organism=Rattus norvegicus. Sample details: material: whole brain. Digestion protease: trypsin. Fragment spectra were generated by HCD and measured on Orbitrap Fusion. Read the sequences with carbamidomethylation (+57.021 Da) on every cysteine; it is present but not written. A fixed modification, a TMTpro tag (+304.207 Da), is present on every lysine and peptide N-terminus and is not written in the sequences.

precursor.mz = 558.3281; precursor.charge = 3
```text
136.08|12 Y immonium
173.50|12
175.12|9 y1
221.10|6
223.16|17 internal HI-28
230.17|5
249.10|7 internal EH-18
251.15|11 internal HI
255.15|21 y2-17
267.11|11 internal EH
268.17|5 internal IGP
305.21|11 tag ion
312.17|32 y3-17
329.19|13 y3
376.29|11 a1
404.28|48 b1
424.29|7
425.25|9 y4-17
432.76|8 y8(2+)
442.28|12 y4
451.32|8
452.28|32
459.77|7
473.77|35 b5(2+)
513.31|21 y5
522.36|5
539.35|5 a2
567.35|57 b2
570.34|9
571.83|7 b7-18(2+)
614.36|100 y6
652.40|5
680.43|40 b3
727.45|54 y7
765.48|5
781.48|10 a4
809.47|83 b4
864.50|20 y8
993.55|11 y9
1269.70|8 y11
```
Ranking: {"VYLEHITAIGPR": 0.99}
Elemental formula: C71[13C]7H126N18[15N]2O20
Calculated mass: 1671.9633 Da
Precursor mass error: -0.5 ppm
Intensity explained: 87%
Backbone bonds with an ion: 10 of 11
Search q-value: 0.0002
Order not fixed by the main ion series: G10-P11